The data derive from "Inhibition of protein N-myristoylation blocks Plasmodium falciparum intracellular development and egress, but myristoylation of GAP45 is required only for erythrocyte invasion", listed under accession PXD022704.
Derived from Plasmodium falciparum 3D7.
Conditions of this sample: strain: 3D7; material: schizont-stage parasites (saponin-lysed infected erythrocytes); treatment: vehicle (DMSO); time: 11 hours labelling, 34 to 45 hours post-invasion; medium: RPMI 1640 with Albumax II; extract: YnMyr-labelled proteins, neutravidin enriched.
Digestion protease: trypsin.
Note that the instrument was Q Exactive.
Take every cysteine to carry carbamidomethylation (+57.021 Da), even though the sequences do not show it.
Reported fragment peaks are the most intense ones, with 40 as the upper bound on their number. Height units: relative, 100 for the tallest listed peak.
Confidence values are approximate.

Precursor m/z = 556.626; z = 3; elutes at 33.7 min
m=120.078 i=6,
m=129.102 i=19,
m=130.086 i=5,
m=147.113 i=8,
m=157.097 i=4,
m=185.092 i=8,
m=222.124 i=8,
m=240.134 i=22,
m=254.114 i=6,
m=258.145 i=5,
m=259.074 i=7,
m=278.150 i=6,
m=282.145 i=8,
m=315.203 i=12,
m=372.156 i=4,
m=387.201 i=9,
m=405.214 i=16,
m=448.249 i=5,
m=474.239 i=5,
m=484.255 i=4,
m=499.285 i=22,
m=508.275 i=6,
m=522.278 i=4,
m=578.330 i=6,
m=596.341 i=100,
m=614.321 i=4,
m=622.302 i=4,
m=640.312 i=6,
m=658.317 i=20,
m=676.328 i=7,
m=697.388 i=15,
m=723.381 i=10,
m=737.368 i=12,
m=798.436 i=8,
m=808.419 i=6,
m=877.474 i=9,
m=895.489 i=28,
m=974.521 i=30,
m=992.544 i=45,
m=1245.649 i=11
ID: EKFPSSPPTTPPSPAK, confident, 99%
Calculated monoisotopic mass: 1666.8566 Da; Bond coverage: 10 of 15; Organism: Plasmodium falciparum
Identified fragments: 596.341 -> y6, 992.544 -> y10, 895.489 -> y9, 240.134 -> b2-H2O, 499.285 -> y5, 658.317 -> b6-H2O, 129.102 -> y1-H2O, 405.214 -> b3, 697.388 -> y7, 315.203 -> y3, 1245.649 -> y13-H2O, 877.474 -> y9-H2O, 282.145 -> internal SPP, 185.092 -> internal PS, 147.113 -> y1, 798.436 -> y8, 676.328 -> b6, 578.330 -> y6-H2O, 448.249 -> y9(2+), 258.145 -> b2, 130.086 -> y1-NH3, 157.097 -> internal PS-CO, 484.255 -> b4-H2O